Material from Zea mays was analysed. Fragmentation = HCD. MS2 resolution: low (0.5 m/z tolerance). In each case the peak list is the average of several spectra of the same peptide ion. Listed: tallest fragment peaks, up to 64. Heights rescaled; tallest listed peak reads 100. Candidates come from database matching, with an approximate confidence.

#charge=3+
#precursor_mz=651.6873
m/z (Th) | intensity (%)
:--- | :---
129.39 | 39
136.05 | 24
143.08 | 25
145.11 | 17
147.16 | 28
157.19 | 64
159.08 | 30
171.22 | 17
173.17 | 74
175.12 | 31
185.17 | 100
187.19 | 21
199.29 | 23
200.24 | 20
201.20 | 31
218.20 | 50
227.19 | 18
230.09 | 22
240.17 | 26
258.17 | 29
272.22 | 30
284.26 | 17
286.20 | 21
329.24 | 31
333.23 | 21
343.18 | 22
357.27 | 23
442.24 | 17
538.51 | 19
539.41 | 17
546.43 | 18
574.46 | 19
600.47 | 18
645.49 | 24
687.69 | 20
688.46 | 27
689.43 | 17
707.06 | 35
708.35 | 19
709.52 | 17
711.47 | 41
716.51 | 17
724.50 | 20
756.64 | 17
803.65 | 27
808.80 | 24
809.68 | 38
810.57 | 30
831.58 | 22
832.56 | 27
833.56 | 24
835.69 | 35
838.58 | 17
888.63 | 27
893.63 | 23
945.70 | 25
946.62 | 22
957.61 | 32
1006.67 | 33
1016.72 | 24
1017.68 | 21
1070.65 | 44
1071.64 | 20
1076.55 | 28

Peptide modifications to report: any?
Reportable modification: yes; oxidation on M11.

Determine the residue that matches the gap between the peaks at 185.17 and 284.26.
Delta = 99.09; match: valine (V) (residue mass 99.07).

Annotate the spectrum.
147.16 [y1], 218.20 [y2], 333.23 [y3], 574.46 [y5], 711.47 [y6], 810.57 [y7], 957.61 [y8], 1070.65 [y9], 707.06 [y12^2+], 756.64 [y13^2+], 835.69 [y15^2+], 185.17 [b2], 284.26 [b3], 201.20 [y2-NH3], 157.19 [a2], 442.24 [b5 or b9^2+], 1071.64 [y9 13C]

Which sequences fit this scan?
IAVSAVDNIIM(+15.99)VHQIDAK - 99%

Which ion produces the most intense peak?
You are looking at b2 at m/z 185.17, which corresponds to the first 2 residues (IA), charge 1+.

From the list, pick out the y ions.
y1, y2, y3, y5, y6, y7, y8, y9, y12, y13 and y15.

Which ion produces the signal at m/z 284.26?
m/z 284.26 is due to b3, that is, the first 3 residues (IAV), charge 1+.

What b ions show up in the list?
b2 and b3.